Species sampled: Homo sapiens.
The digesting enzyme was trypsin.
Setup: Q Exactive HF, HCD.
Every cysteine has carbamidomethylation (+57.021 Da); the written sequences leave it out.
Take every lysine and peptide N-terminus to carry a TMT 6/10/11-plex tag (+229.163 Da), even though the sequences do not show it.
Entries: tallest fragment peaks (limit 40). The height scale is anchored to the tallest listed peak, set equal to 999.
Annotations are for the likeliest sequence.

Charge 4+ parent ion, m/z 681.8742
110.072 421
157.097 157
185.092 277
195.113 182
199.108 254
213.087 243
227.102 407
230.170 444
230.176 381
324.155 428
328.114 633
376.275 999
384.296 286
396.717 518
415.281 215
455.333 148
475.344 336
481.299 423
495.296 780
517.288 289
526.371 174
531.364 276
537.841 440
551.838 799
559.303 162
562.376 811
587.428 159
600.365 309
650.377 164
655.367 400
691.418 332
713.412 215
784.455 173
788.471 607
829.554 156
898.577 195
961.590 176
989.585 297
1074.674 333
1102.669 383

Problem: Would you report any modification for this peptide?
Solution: No modifications to list.

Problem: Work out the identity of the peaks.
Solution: y1 +K at 376.275; y2 +V at 475.344; y3 +S at 562.376; y4 +E at 691.418; y5 +P at 788.471; b1 +K at 587.428; b3 +LE at 829.554; b3(2+) at 415.281; b4 +C at 989.585; b4(2+) at 495.296; b5 +L at 1102.669; b5(2+) at 551.838; b6(2+) +P at 600.365; b8(2+) +PE at 713.412; a4 at 961.590; a5 at 1074.674; int PS-28 at 157.097; int PS at 185.092; int PP at 195.113; int PE-28 at 199.108; int PD at 213.087; int PE at 227.102; int PPE at 324.155; int PDD at 328.114; whole tag at 230.170

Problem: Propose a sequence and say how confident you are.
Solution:
1. KLECLPPEPSPDDPESVK (very strong)

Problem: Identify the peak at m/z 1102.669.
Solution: At m/z 1102.669: b5, corresponding to the first 5 residues (KLECL), charge 1+.

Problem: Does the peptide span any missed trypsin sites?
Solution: 1 (after K1).